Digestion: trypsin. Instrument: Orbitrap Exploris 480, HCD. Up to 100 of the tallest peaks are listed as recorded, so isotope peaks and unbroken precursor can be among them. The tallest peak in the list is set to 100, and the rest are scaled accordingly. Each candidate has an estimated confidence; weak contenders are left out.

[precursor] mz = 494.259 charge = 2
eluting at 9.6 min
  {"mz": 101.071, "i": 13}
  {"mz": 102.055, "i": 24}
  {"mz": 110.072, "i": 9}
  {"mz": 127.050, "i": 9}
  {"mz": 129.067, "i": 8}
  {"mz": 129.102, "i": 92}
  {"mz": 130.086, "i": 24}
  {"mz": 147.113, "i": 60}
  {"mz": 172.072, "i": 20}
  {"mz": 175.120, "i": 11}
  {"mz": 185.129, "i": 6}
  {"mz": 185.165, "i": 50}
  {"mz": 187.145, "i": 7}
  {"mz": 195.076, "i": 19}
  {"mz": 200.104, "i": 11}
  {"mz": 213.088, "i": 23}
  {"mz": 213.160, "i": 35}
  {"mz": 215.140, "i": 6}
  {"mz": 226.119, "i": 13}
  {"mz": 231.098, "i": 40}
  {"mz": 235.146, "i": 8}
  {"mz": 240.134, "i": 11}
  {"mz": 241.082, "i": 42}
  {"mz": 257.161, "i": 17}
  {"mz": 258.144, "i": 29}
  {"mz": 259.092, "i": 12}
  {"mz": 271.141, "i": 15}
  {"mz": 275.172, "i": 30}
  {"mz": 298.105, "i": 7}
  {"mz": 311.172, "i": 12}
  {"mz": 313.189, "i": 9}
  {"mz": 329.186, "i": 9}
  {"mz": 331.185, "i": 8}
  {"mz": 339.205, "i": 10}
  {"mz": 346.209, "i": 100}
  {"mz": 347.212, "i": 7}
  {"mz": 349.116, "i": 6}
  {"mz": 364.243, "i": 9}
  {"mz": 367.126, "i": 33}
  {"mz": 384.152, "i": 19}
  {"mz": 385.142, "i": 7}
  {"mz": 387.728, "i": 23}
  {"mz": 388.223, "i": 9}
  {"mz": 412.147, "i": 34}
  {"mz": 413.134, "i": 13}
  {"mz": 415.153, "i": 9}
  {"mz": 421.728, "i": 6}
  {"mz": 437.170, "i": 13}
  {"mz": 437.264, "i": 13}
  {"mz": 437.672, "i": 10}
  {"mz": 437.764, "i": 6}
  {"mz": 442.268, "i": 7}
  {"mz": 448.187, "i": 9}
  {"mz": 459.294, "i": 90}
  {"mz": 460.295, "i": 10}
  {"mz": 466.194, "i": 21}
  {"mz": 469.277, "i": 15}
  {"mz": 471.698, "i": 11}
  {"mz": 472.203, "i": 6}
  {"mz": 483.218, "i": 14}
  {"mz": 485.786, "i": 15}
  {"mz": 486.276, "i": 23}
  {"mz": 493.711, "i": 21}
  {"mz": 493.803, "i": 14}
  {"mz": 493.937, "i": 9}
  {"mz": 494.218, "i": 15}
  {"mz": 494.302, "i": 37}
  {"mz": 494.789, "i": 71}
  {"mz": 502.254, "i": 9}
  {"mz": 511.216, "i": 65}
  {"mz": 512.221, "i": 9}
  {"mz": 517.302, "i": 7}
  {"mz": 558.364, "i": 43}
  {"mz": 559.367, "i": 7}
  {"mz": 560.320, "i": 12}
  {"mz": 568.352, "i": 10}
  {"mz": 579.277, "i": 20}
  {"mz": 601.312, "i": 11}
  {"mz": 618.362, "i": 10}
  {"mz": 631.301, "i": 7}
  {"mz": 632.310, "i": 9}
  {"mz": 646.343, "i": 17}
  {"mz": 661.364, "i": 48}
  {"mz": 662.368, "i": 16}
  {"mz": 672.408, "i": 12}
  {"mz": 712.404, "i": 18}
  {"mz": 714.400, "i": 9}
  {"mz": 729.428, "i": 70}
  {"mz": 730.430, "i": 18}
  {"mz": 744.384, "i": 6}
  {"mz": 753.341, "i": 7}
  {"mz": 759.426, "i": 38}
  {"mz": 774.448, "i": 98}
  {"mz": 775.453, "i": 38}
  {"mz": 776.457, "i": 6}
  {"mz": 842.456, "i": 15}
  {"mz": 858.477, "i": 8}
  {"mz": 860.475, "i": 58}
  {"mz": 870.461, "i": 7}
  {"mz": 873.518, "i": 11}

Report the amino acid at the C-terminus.
Lysine, written K.

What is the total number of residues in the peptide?
9 residues long.

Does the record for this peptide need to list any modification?
No, there is none to report.

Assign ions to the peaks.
{"147.11": "y1", "275.17": "y2", "346.21": "y3", "459.29": "y4", "558.36": "y5", "672.41": "y6", "729.43": "y7", "858.48": "y8", "259.09": "b2", "129.10": "y1-H2O", "130.09": "y1-NH3", "257.16": "y2-H2O", "258.14": "y2-NH3", "329.19": "y3-NH3", "442.27": "y4-NH3", "712.40": "y7-NH3", "241.08": "b2-H2O", "298.11": "b3-H2O", "412.15": "b4-H2O", "413.13": "b4-NH3", "511.22": "b5-H2O", "102.06": "a1", "231.10": "a2", "271.14": "int(GNV)", "313.19": "int(IAQ)", "101.07": "immonium Q", "347.21": "y3 13C", "460.30": "y4 13C", "512.22": "b5-H2O 13C", "559.37": "y5 13C", "730.43": "y7 13C"}

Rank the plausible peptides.
EEGNVIAQK (0.99)

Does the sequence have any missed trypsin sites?
Zero.